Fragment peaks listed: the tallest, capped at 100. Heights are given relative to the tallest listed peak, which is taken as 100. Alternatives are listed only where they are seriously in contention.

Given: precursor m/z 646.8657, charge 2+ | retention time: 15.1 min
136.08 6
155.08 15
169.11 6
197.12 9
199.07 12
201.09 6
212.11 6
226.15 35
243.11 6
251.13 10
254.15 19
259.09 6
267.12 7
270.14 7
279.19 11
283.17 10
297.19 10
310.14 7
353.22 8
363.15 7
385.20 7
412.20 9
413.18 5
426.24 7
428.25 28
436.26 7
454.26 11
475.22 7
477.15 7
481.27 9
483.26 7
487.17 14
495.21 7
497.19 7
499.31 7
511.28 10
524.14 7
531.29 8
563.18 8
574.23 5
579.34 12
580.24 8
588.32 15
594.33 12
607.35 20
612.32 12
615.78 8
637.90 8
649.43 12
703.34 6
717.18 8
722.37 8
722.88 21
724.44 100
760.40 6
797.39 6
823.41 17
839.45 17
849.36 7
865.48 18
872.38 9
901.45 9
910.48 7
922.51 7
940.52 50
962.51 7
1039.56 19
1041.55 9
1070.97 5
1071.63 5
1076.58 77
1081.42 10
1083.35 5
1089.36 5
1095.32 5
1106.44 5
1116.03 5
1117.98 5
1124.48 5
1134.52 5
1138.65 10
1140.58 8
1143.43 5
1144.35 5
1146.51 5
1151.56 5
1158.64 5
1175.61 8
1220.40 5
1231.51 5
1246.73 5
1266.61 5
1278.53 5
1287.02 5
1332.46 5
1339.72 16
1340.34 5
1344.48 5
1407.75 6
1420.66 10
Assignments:
* 155.08 = b(2)+
* 226.15 = a(3)+
* 254.15 = b(3)+
* 297.19 = int. PKA
* 353.22 = b(4)+
* 428.25 = y(4)+
* 436.26 = b(5)-H2O+
* 454.26 = b(5)+
* 511.28 = y(10)-H2O++
* 588.32 = b(12)++
* 607.35 = int. PKAPNV
* 724.44 = y(7)+
* 839.45 = y(8)+
* 865.48 = b(9)+
* 922.51 = y(9)-H2O+
* 940.52 = y(9)+
* 962.51 = b(10)+
* 1039.56 = y(10)+
* 1076.58 = b(11)+
* 1138.65 = y(11)+
* 1158.64 = b(12)-NH3+
* 1175.61 = b(12)+
First choice: GPVVTDPKAPNVV
Confidence: secure, 99%
Formula: C58H97N15O18; Mass error: +2.5 ppm; Share of listed intensity explained: 46%; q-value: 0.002; Protein: Rho GDP-dissociation inhibitor 2 (ARHGDIB, P52566); Protein's organism: Homo sapiens

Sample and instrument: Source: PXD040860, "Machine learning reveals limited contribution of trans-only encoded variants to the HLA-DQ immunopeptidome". Sample: Homo sapiens. Experimental condition: run type: fraction series; strain: IHW09023; material: HLA-homozygous B lymphoblastoid cells; medium: RPMI with 15% fetal bovine serum and sodium pyruvate; extract: HLA-DQ-bound peptides (SPVL3 antibody affinity eluate); fraction: RP-HPLC fraction 18. Enzyme: none (no digestion step). Instrument used: TripleTOF 5600.